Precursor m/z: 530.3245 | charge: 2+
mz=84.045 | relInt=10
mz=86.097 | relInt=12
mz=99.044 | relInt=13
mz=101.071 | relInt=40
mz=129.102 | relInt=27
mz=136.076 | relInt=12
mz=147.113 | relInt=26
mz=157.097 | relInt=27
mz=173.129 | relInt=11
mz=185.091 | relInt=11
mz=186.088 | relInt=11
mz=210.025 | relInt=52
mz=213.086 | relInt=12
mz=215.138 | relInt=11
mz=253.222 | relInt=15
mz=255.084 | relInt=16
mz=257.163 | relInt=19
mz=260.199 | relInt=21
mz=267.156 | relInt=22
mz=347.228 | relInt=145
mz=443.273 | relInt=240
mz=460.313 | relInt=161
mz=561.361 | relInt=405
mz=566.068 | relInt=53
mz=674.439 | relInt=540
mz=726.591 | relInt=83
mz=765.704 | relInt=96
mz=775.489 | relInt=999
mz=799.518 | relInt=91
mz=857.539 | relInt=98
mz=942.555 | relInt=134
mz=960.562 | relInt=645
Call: VGQTLTLSLK
Probability: 0.99
PTMs: none
Chemical formula: C47H86N12O15
Theoretical neutral mass: 1058.6336 Da
Precursor mass error: +0.8 ppm
Explained intensity: 86%
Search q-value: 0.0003
From protein: Small ribosomal subunit protein uS8 (rpsH, A0AAI9EL88)
Location: 56-65
Protein's organism: Clavibacter nebraskensis
Order not fixed by the main ion series: none
Ion assignments:
- y1, 147.11
- y2, 260.20
- y3, 347.23
- y4, 460.31
- y5, 561.36
- y6, 674.44
- y7, 775.49
- y9, 960.56
- b2, 157.10
- y8-H2O 2+, 443.27
- y9-H2O, 942.56
- a2, 129.10
- a3, 257.16
- internal GQ, 186.09
- internal TL, 215.14
- immonium Q-NH3, 84.05
- immonium L/I, 86.10
- immonium Q, 101.07

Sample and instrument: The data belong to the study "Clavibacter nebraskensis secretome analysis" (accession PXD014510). Sample organism: Clavibacter nebraskensis NCPPB 2581. Cells removed by centrifugation and filtration; filtrate concentrated (10 kDa), TCA-acetone precipitation, reduction, alkylation, dialysis, trypsin digestion, C18 desalting; nanoLC (C18, 120 min gradient) Q Exactive. Sample conditions: material: bacterial secretome; strain: DOAB232 (weakly aggressive); medium: tomato xylem sap (non-host). The digesting enzyme was trypsin. Source instrument: Q Exactive.